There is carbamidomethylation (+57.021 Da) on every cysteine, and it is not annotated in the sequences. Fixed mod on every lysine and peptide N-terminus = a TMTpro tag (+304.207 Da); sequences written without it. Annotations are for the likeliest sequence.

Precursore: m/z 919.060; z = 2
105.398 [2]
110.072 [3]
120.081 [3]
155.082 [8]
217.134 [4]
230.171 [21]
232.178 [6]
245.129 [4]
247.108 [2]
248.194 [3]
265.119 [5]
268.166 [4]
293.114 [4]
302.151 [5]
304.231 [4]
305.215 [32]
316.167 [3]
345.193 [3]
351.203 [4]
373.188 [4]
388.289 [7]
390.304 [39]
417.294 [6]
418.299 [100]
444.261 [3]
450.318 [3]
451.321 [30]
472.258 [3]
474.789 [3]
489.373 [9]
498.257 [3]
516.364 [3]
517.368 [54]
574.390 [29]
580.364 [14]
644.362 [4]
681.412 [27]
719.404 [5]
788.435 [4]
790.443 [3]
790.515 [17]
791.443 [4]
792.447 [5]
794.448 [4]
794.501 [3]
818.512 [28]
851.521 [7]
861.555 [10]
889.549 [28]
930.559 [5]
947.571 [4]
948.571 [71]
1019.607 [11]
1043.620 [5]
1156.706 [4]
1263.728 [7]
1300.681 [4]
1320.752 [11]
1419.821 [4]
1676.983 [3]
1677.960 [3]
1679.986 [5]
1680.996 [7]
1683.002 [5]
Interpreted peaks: 120.081 -> imm. F | 155.082 -> GP internal | 217.134 -> PF-28 internal | 245.129 -> PF internal | 268.166 -> PGI internal | 302.151 -> GPF internal | 305.215 -> whole tag | 316.167 -> PFA internal | 373.188 -> GPFA internal | 390.304 -> a1 | 418.299 -> b1 | 451.321 -> y1 | 474.789 -> y6^2+ | 489.373 -> a2 | 498.257 -> PGITE internal | 517.368 -> b2 | 574.390 -> b3 | 580.364 -> y2 | 681.412 -> y3 | 790.515 -> a5 | 794.501 -> y4 | 818.512 -> b5 | 851.521 -> y5 | 861.555 -> a6 | 889.549 -> b6 | 930.559 -> y6-18 | 948.571 -> y6 | 1019.607 -> y7 | 1043.620 -> b8 | 1156.706 -> b9 | 1263.728 -> y9 | 1320.752 -> y10 | 1419.821 -> y11
Top hit: LVGPFAPGITEK
Match probability: 0.99
Modified residues: only the fixed ones
Intensity explained: 81%
Backbone bonds with an ion: 10 of 11
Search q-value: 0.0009
From protein: Perilipin-3 (PLIN3, O60664)
Protein positions: 417-428
Taxon: Homo sapiens
Precursor neutral mass: 1836.105 Da
Order not shown by the fragments: P4-F5

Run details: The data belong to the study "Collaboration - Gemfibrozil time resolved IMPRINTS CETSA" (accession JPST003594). This one is from Homo sapiens. Experimental condition: strain: PC3; fraction: 18. Proteins were proteolysed with trypsin. Data were collected with HCD fragmentation on Q Exactive.